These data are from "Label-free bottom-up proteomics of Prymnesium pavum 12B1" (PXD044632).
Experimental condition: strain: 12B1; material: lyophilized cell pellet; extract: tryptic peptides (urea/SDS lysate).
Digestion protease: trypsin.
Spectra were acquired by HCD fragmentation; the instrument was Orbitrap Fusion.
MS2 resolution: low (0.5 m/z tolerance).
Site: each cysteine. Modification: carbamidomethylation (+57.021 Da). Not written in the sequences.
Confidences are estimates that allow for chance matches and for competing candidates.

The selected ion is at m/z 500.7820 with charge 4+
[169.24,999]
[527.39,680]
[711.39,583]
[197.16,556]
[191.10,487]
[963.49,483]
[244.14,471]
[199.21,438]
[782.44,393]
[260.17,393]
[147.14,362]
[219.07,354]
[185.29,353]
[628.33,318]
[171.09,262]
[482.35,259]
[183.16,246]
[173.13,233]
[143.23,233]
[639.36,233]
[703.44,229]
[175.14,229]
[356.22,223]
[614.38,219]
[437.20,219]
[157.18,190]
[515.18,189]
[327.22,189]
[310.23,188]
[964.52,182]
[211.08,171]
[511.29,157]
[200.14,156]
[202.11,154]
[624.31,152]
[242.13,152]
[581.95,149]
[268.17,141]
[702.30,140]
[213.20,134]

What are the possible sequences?
1. IPVISNVDAKPHSDPAVIK [0.99]

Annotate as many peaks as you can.
y1+ +K 147.14, y2+ +I 260.17, y5+ +PAV 527.39, y9+ 963.49, y11++ +AK 581.95, y12++ +D 639.36, b2+ +IP 211.08, b3+ +V 310.23, y2-H2O+ 242.13, a2+ 183.16, y9++ or a5+ 482.35, b6+ or y6-H2O+ 624.31, y9+ isotope 964.52

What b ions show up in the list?
b2 and b3.

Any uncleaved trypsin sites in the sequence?
Missed sites: 0.

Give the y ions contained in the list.
y1, y2, y5, y9, y11 and y12.

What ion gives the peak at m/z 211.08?
The annotation at m/z 211.08 is b2+, which stands for the first 2 residues (IP), charge 1+.